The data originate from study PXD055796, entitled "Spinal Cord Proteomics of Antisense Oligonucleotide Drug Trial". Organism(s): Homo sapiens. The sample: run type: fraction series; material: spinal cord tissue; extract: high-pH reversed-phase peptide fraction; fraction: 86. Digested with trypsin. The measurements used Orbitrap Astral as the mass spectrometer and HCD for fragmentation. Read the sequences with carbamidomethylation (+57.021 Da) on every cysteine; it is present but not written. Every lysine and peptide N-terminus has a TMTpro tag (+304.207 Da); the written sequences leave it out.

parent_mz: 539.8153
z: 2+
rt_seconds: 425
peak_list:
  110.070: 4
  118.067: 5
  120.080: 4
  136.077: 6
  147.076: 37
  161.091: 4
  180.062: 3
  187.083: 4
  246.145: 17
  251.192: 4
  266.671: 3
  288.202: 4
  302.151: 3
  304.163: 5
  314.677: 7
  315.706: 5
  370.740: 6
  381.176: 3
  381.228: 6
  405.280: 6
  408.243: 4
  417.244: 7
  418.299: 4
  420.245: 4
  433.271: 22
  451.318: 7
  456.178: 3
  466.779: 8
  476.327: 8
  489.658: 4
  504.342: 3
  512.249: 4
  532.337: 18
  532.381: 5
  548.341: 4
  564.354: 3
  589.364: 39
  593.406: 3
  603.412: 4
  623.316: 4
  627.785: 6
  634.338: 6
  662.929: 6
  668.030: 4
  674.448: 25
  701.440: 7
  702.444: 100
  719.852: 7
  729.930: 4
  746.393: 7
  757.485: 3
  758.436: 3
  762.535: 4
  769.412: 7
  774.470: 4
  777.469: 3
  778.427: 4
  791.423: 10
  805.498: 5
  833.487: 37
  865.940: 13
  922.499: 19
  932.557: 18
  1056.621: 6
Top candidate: QVGLMVQ, probability 98%
Modified residues: only the fixed ones
Theoretical neutral mass: 1077.6177 Da
Mass error: -1.5 ppm
Share of listed intensity explained: 54%
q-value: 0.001
Neutral mass: 1077.616 Da
Residues the ladder does not order: none
Peak annotations: {"y1": 147.08, "y2": 246.15, "b1": 433.27, "b2": 532.34, "b3": 589.36, "b4": 702.44, "b5": 833.49, "b6": 932.56, "a1": 405.28, "a2": 504.34, "a4": 674.45, "internal GLM": 302.15}